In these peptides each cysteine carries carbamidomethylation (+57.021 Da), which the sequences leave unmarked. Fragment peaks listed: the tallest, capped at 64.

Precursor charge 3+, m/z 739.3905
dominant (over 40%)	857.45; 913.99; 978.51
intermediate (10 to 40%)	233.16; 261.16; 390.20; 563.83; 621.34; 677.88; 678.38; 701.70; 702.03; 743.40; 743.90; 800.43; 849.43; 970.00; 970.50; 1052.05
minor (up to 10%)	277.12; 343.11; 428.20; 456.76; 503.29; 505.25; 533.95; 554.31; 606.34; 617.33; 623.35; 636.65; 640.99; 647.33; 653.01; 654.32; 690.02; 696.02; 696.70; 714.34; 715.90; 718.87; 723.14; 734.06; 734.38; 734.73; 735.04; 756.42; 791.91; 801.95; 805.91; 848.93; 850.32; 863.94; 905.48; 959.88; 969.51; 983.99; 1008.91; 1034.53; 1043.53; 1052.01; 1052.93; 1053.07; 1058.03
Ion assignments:
756.42 → y6
456.76 → y7++ +R
563.83 → y9++ +TI
621.34 → y10++ +D
677.88 → y11++ +L
743.40 → y12++ +M
800.43 → y13++ +N
857.45 → y14++ +N
913.99 → y15++ +L
978.51 → y16++ +E
1052.05 → y17++ +F
701.70 → y17+++
261.16 → b2 +IF
390.20 → b3 +E
503.29 → b4 +L
617.33 → b5 +N
791.91 → y13-NH3++
848.93 → y14-NH3++
905.48 → y15-NH3++
970.00 → y16-NH3++
1043.53 → y17-NH3++
714.34 → b6-NH3
969.51 → b16-NH3++
233.16 → a2
277.12 → int FE
678.38 → y11++ isotope
702.03 → y17+++ isotope
743.90 → y12++ isotope
849.43 → y14-NH3++ isotope
970.50 → y16-NH3++ isotope
Putative peptide: IFELNNMLDTIRPFLHSR
Match confidence: firm, 99%
Formula: C100H158N28O27S
Calculated mass: 2215.1572 Da
Error: -3.4 ppm
Bond coverage: 11 of 17
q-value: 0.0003
Measured neutral mass: 2215.150 Da
Residues the ladder does not order: T10-I11, P13-R18

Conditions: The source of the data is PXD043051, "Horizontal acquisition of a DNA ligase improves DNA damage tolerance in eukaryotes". Sample: Adineta vaga. The peptides come from proteins digested with trypsin. The instrument was timsTOF Pro.